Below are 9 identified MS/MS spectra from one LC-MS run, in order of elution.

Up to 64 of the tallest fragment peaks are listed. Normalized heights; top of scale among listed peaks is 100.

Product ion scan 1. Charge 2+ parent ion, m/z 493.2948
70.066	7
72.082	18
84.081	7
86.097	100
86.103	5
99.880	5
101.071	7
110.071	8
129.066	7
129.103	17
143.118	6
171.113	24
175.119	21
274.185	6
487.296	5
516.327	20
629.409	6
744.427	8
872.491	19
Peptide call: LGADLNKVR
Conf.: near certain, 99%
Calculated monoisotopic mass: 984.5716 Da; Mass error: +3.5 ppm; Neutral mass: 984.575 Da
Peak labels:
70.066	7	unassigned
72.082	18	immonium V
84.081	7	immonium K-NH3
86.097	100	immonium L/I
86.103	5	unassigned
99.880	5	unassigned
101.071	7	internal-GA-CO
110.071	8	unassigned
129.066	7	internal-GA
129.103	17	unassigned
143.118	6	a2
171.113	24	b2
175.119	21	y1
274.185	6	y2
487.296	5	unassigned
516.327	20	y4
629.409	6	y5
744.427	8	y6
872.491	19	y8

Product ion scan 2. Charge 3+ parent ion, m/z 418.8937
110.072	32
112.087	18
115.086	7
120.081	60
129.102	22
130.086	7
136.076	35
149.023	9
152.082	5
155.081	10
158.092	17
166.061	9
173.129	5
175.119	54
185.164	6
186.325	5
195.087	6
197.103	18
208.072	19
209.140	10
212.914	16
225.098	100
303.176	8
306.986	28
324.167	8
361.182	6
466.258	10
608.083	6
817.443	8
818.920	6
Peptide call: SHVPGFLRGER
Conf.: very likely, 90%
Calculated monoisotopic mass: 1253.6629 Da; Mass error: -2.9 ppm; Neutral mass: 1253.659 Da
Peak labels:
110.072	32	immonium H
112.087	18	immonium R-NH3
115.086	7	unassigned
120.081	60	immonium F
129.102	22	unassigned
130.086	7	unassigned
136.076	35	unassigned
149.023	9	unassigned
152.082	5	unassigned
155.081	10	internal-PG
158.092	17	y1-NH3
166.061	9	unassigned
173.129	5	unassigned
175.119	54	y1
185.164	6	unassigned
186.325	5	unassigned
195.087	6	unassigned
197.103	18	a2
208.072	19	unassigned
209.140	10	unassigned
212.914	16	unassigned
225.098	100	b2
303.176	8	unassigned
306.986	28	unassigned
324.167	8	b3
361.182	6	y3
466.258	10	y8^2+
608.083	6	unassigned
817.443	8	unassigned
818.920	6	unassigned

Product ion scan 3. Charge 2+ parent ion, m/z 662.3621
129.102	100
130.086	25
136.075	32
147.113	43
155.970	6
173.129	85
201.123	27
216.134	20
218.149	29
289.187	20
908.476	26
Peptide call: SLSKDELYVAAK
Conf.: very likely, 90%
Calculated monoisotopic mass: 1322.7082 Da; Mass error: +1.1 ppm; Neutral mass: 1322.710 Da
Peak labels:
129.102	100	y1-H2O
130.086	25	y1-NH3
136.075	32	immonium Y
147.113	43	y1
155.970	6	unassigned
173.129	85	a2
201.123	27	b2
216.134	20	internal-SK
218.149	29	y2
289.187	20	y3
908.476	26	y8

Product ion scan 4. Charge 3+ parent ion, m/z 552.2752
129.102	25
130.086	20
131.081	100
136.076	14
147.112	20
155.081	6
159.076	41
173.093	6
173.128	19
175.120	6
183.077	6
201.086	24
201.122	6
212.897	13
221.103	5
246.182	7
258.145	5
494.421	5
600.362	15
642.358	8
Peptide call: SAEAEAIDHMPASVVK
Conf.: very likely, 90%
Calculated monoisotopic mass: 1653.8032 Da; Mass error: +0.3 ppm; Neutral mass: 1653.804 Da
Peak labels:
129.102	25	y1-H2O
130.086	20	y1-NH3
131.081	100	a2
136.076	14	unassigned
147.112	20	y1
155.081	6	unassigned
159.076	41	b2
173.093	6	internal-AE-CO
173.128	19	y3^2+
175.120	6	unassigned
183.077	6	internal-AE-H2O
201.086	24	internal-AE
201.122	6	unassigned
212.897	13	unassigned
221.103	5	unassigned
246.182	7	y2
258.145	5	internal-ASV
494.421	5	unassigned
600.362	15	y6
642.358	8	unassigned

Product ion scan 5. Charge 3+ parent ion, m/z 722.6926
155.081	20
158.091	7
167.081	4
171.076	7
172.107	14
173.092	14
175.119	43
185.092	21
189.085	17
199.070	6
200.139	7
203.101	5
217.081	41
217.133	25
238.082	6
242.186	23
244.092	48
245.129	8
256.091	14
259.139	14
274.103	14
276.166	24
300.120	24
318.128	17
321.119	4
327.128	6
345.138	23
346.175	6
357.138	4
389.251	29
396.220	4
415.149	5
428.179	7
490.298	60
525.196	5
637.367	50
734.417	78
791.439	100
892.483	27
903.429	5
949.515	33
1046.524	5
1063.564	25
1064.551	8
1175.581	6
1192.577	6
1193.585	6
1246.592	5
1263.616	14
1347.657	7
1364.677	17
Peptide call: AGDTTDLKTAENGTGPFTLTR
Conf.: near certain, 99%
Calculated monoisotopic mass: 2165.0600 Da; Mass error: -1.9 ppm; Neutral mass: 2165.056 Da
Peak labels:
155.081	20	internal-GP
158.091	7	y1-NH3
167.081	4	unassigned
171.076	7	unassigned
172.107	14	unassigned
173.092	14	internal-TA
175.119	43	y1
185.092	21	internal-TT-H2O
189.085	17	internal-DT-CO
199.070	6	internal-DT-H2O
200.139	7	unassigned
203.101	5	internal-TT
217.081	41	internal-DT
217.133	25	internal-PF-CO
238.082	6	unassigned
242.186	23	internal-LK
244.092	48	b3
245.129	8	internal-PF
256.091	14	internal-GDT-H2O
259.139	14	y2-NH3
274.103	14	internal-GDT
276.166	24	y2
300.120	24	internal-DTT-H2O
318.128	17	internal-DTT
321.119	4	unassigned
327.128	6	b4-H2O
345.138	23	b4
346.175	6	internal-PFT
357.138	4	unassigned
389.251	29	y3
396.220	4	y7^2+
415.149	5	unassigned
428.179	7	b5-H2O
490.298	60	y4
525.196	5	unassigned
637.367	50	y5
734.417	78	y6
791.439	100	y7
892.483	27	y8
903.429	5	b9
949.515	33	y9
1046.524	5	y10-NH3
1063.564	25	y10
1064.551	8	unassigned
1175.581	6	y11-NH3
1192.577	6	y11
1193.585	6	y11 M+1
1246.592	5	y12-NH3
1263.616	14	y12
1347.657	7	y13-NH3
1364.677	17	y13

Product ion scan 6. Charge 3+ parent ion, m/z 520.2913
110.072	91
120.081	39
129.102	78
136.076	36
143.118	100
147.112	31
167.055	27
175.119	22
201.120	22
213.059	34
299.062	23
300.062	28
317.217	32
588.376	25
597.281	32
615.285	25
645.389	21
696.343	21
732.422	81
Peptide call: GYHGVTVLSGGLTGLK
Conf.: very likely, 90%
Calculated monoisotopic mass: 1557.8515 Da; Mass error: +0.4 ppm; Neutral mass: 1557.852 Da
Peak labels:
110.072	91	immonium H
120.081	39	unassigned
129.102	78	y1-H2O
136.076	36	immonium Y
143.118	100	unassigned
147.112	31	y1
167.055	27	unassigned
175.119	22	unassigned
201.120	22	y4-NH3^2+
213.059	34	unassigned
299.062	23	unassigned
300.062	28	unassigned
317.217	32	y3
588.376	25	y6
597.281	32	b6-H2O
615.285	25	b6
645.389	21	y7
696.343	21	b7-H2O
732.422	81	y8

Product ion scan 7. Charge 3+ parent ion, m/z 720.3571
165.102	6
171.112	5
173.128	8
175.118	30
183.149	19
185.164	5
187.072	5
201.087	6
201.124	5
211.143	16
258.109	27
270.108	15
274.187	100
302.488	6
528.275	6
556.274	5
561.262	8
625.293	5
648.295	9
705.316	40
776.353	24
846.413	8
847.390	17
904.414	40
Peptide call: AADAGGISLVAESIGAAGSGDDVR
Conf.: very likely, 90%
Calculated monoisotopic mass: 2158.0502 Da; Mass error: -0.3 ppm; Neutral mass: 2158.049 Da
Peak labels:
165.102	6	unassigned
171.112	5	internal-GI
173.128	8	internal-IS-CO
175.118	30	y1
183.149	19	unassigned
185.164	5	unassigned
187.072	5	internal-AD
201.087	6	internal-AE
201.124	5	internal-IS
211.143	16	unassigned
258.109	27	b3
270.108	15	unassigned
274.187	100	y2
302.488	6	unassigned
528.275	6	a7
556.274	5	b7
561.262	8	y5
625.293	5	b8-H2O
648.295	9	y6
705.316	40	y7
776.353	24	y8
846.413	8	unassigned
847.390	17	y9
904.414	40	y10

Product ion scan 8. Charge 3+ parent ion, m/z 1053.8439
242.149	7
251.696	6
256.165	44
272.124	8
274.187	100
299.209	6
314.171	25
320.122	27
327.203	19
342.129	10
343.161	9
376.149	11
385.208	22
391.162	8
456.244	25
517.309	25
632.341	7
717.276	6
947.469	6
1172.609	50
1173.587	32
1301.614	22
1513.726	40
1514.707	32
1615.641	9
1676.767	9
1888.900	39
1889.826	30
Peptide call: AAIAELQAAGFDIPDYPDEPQSVEDKDVR
Conf.: very likely, 90%
Calculated monoisotopic mass: 3158.5044 Da; Mass error: +1.7 ppm; Neutral mass: 3158.510 Da
Peak labels:
242.149	7	internal-LQ
251.696	6	unassigned
256.165	44	b3
272.124	8	unassigned
274.187	100	y2
299.209	6	a4
314.171	25	internal-IAE
320.122	27	internal-GFD
327.203	19	b4
342.129	10	internal-PDE
343.161	9	unassigned
376.149	11	internal-PDY
385.208	22	internal-AIAE
391.162	8	internal-AGFD
456.244	25	b5
517.309	25	y4
632.341	7	y5
717.276	6	internal-PDYPDE
947.469	6	y8
1172.609	50	y10
1173.587	32	unassigned
1301.614	22	y11
1513.726	40	y13
1514.707	32	unassigned
1615.641	9	unassigned
1676.767	9	y14
1888.900	39	unassigned
1889.826	30	unassigned

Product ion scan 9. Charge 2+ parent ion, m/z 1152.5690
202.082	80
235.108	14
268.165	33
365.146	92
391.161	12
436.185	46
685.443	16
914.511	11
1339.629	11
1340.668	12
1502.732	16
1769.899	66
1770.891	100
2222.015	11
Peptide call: SNYAVPGLYFYDNDVVQIAR
Conf.: very likely, 90%
Calculated monoisotopic mass: 2303.1222 Da; Mass error: +0.5 ppm; Neutral mass: 2303.123 Da
Peak labels:
202.082	80	b2
235.108	14	internal-YA
268.165	33	internal-AVP
365.146	92	b3
391.161	12	unassigned
436.185	46	b4
685.443	16	y6
914.511	11	y8
1339.629	11	unassigned
1340.668	12	unassigned
1502.732	16	y12
1769.899	66	y15
1770.891	100	y15 M+1
2222.015	11	unassigned

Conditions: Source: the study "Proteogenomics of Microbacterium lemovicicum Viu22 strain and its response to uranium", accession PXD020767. In terms of species, the sample is from Microbacterium sp. LEw-1055. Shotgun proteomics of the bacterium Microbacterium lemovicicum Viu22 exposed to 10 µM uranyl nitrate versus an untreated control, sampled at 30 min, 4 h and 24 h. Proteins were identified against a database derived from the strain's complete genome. Recorded for this sample: strain: Viu22. Enzymatic digestion was performed using trypsin. Run on Q Exactive HF.